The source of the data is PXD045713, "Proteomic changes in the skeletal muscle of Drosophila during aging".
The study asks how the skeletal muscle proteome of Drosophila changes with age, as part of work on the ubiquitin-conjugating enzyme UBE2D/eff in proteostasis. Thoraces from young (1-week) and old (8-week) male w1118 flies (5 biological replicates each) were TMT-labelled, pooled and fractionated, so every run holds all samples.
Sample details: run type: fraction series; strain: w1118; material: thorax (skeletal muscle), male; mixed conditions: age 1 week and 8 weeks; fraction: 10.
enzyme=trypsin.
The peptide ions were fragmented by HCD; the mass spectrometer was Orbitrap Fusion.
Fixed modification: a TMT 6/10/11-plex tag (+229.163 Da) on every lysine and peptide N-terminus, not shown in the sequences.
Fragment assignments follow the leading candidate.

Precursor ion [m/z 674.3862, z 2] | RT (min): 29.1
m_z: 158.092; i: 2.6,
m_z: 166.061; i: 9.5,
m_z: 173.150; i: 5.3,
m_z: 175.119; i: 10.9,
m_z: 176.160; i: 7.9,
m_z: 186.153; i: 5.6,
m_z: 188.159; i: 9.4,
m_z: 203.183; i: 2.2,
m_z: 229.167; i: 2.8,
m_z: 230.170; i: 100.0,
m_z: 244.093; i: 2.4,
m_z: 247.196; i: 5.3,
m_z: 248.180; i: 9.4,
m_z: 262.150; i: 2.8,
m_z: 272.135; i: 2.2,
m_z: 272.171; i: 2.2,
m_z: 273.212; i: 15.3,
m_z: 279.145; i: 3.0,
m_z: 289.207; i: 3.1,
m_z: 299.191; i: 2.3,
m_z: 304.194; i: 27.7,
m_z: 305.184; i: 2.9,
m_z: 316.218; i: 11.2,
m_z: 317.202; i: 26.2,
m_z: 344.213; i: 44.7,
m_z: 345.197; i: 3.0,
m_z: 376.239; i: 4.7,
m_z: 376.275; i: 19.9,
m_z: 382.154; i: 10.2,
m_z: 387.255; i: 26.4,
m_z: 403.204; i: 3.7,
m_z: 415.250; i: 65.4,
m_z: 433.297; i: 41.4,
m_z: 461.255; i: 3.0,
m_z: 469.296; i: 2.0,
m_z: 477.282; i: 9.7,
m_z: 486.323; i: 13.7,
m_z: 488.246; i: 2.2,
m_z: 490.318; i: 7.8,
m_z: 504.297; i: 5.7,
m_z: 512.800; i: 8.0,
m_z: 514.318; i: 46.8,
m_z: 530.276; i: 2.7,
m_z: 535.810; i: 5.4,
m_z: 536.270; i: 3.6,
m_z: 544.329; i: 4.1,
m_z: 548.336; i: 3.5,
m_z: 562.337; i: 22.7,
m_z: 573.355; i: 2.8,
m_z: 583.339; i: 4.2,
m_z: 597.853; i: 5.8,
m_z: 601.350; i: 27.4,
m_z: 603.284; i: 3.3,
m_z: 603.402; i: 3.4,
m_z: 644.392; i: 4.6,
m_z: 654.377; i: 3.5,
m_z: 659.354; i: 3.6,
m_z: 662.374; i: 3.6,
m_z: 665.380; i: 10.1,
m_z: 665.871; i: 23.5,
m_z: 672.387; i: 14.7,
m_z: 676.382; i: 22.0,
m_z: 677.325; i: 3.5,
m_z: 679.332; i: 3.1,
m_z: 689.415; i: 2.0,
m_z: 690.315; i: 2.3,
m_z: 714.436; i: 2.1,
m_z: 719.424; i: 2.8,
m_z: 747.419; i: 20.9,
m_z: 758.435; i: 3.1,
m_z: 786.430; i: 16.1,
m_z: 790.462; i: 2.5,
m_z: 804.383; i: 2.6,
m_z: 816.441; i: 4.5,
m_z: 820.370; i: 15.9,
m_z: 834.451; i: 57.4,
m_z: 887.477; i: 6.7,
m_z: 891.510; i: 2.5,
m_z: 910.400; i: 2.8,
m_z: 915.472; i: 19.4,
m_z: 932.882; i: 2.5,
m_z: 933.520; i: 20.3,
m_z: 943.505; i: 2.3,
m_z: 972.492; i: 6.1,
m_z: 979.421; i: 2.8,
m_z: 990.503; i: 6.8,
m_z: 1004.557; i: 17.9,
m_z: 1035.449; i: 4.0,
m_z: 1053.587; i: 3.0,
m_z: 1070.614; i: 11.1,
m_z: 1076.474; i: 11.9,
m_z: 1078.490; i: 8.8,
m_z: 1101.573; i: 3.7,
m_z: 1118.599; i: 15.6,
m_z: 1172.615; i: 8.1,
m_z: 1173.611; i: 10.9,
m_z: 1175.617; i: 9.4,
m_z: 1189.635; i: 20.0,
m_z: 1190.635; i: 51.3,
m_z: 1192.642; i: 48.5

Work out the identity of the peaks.
- cleaved tag, 230.170
- internal NE, 244.093
- a1+, 316.218
- b1+, 344.213
- y1+, 376.275
- a2+, 387.255
- b2+, 415.250
- y2+, 433.297
- a3+, 486.323
- b3+, 514.318
- y3-H2O+, 544.329
- y3+, 562.337
- a4+, 573.355
- b4-H2O+, 583.339
- b4+, 601.350
- a5+, 644.392
- b5-H2O+, 654.377
- y4-NH3+, 659.354
- p-H2O++, 665.380
- p-NH3++, 665.871
- b5+, 672.387
- y4+, 676.382
- y5+, 747.419
- a6+, 758.435
- b6+, 786.430
- y6-H2O+, 816.441
- y6+, 834.451
- a7+, 887.477
- b7+, 915.472
- y7+, 933.520
- b8+, 972.492
- y8+, 1004.557

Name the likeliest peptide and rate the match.
NAVSANEGK
Posterior probability: 99%

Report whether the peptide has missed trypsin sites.
No, none.

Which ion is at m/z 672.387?
m/z: 672.387 | Ion: b5+ | Description: the first 5 residues (NAVSA), charge 1+

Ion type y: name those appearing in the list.
y1, y2, y3, y4, y5, y6, y7 and y8.

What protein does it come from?
Relative of woc, isoform C (row, A0A0B4KER0), residues 44 to 52.